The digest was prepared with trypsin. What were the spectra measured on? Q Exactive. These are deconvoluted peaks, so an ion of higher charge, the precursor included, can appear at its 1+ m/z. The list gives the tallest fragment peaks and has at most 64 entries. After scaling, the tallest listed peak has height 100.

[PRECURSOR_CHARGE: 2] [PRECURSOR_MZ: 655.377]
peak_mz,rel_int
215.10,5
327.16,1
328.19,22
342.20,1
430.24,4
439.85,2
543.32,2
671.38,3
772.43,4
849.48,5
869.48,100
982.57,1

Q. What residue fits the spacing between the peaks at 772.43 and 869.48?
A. The gap amounts to 97.05; the matching residue is proline (P) at residue mass 97.05.

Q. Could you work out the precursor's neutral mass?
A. 1308.739 Da [(m/z − 1.00728) × 2].

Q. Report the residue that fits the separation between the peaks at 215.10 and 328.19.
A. The observed gap, 113.09, agrees with the residue mass of leucine or isoleucine (L/I), 113.08.

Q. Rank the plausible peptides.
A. VDLLPTQISPAR
Match confidence: very strong
Alternatives: none

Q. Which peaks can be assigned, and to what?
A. 215.10 [b(2)] | 327.16 [int PTQ] | 328.19 [b(3)] | 342.20 [int DLL] | 430.24 [y(4)] | 543.32 [y(5)] | 671.38 [y(6)] | 772.43 [y(7)] | 869.48 [y(8)] | 982.57 [y(9)]

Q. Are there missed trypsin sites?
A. Count: 0.